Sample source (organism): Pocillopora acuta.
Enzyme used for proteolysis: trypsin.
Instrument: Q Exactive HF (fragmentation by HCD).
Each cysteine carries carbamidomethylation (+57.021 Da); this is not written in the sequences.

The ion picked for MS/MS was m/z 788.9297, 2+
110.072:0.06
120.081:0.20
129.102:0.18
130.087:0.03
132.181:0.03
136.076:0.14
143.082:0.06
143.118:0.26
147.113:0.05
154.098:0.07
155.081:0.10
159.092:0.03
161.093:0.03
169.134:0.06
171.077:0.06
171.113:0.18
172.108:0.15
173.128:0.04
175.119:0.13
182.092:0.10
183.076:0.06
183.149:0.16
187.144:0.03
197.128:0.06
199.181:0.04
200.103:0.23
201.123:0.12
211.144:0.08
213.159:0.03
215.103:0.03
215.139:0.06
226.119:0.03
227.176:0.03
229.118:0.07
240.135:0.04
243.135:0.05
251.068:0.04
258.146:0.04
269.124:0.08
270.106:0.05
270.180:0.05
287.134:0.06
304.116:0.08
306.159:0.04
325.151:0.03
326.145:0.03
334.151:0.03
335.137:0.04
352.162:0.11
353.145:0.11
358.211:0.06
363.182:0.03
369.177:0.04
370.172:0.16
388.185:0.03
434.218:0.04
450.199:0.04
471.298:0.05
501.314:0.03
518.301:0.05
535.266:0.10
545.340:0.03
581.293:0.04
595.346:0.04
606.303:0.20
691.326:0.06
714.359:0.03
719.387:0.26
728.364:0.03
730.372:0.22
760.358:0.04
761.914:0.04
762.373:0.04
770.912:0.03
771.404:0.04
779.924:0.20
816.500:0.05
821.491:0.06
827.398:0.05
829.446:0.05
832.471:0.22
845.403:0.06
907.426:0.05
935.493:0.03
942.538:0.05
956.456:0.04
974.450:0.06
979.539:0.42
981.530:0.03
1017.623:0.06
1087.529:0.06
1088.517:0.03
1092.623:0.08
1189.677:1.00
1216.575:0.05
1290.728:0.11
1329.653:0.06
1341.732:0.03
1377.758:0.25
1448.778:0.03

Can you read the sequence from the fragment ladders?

In neutral form, the 2+ precursor at m/z 788.9297 has a mass of 1575.845 Da.

y series, reading in from the C-terminus, initial value water plus a proton (19.018):
y1 175.119: +156.101 = R
y2 306.159: +131.040 = M
y3 363.182: +57.023 = G
y4 434.218: +71.036 = A
y5 535.266: +101.048 = T
y6 606.303: +71.037 = A
y7 719.387: +113.084 = L/I
y8 832.471: +113.084 = L/I
y9 979.539: +147.068 = F
y10 1092.623: +113.084 = L/I
y11 1189.677: +97.054 = P
y12 1290.728: +101.051 = T
y13 1377.758: +87.030 = S
The last y ion falls 199.09 short of MH+, which corresponds to a mass that would fit A + Q

b ladder, starting at 1.007 for a proton, read from the N-terminus:
b2 200.103: +199.096 = a mass that would fit A + Q
b3 287.134: +87.031 = S
b4 388.185: +101.051 = T

These steps get as far as <199.096>STPLFLLATAGMR, leaving the gaps open. Leu and Ile weigh the same, so both are written L.

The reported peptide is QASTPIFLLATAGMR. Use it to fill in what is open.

QA weighs 199.096, for the gap of 199.096.
Its calculated mass is 1575.844 Da, and the precursor gives 1575.845.

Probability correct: 0.99
Marked peaks: {"120.081": "imm(F)", "172.108": "a2", "175.119": "y1", "182.092": "b2-H2O", "183.076": "b2-NH3", "183.149": "internal PI-CO", "199.181": "internal LL-CO", "200.103": "b2", "211.144": "internal PI", "227.176": "internal LL", "269.124": "b3-H2O", "270.106": "b3-NH3", "287.134": "b3", "306.159": "y2", "358.211": "internal PIF", "363.182": "y3", "370.172": "b4-H2O", "388.185": "b4", "434.218": "y4", "471.298": "internal PIFL", "535.266": "y5", "581.293": "b6-NH3", "595.346": "y11++", "606.303": "y6", "719.387": "y7", "728.364": "b7-NH3", "779.924": "prec-H2O++", "832.471": "y8", "979.539": "y9", "1092.623": "y10", "1189.677": "y11", "1290.728": "y12", "1377.758": "y13"}